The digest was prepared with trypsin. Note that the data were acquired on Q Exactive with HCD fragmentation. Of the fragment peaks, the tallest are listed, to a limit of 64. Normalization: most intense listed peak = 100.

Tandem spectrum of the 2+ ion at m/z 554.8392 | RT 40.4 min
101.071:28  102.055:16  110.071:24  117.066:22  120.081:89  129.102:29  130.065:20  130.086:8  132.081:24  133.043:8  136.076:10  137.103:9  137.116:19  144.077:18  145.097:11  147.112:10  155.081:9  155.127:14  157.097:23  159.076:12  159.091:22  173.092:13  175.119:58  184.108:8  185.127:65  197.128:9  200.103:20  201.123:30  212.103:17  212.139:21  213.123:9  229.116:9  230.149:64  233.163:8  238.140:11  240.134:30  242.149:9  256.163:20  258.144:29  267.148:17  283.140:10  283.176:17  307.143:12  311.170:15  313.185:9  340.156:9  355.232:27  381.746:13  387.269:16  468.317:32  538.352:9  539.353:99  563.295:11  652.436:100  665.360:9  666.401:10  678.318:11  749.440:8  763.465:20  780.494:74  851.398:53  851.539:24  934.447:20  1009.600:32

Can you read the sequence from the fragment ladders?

With a charge of 2+, the precursor at m/z 554.8392 amounts to 1107.664 Da as a neutral molecule.

y series from the C-terminal end, starting value H2O + H+ (19.018):
y1 185.127: +166.109 = R(+10.01)
y2 256.163: +71.036 = A
y3 355.232: +99.069 = V
y4 468.317: +113.085 = L/I
y5 539.353: +71.036 = A
y6 652.436: +113.083 = L/I
y7 780.494: +128.058 = Q
y8 851.539: +71.045 = A
y10 1009.600: +158.061 = a gap that could be A + S, or G + T
Mass difference, last y ion to MH+: 99.07 = V

The b series is read from the N-terminus and starts from a proton (1.007):
b(n) 157.097: +156.090 = a gap that could be R, or G + V
b(n) 258.144: +101.047 = T

From b 157.097, y 1009.600 and the neutral mass: 57.02 = G

Matched to VGTAQLALVAR[+10.0083], 1107.664 Da calc. Telling L from I takes more than these masses.

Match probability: 0.99
Interpreted peaks:
imm Q: 101.071
a2: 129.102
TA-28 internal: 145.097
TA-18 internal: 155.081
b2: 157.097
GT internal: 159.076
TA internal: 173.092
y1: 185.127
AQ internal: 200.103
a3: 230.149
b3-18: 240.134
QL internal: 242.149
y2: 256.163
b3: 258.144
b4-18: 311.170
AQL internal: 313.185
y3: 355.232
y4: 468.317
y5: 539.353
y6: 652.436
y7-17: 763.465
y7: 780.494
y8: 851.539
y10: 1009.600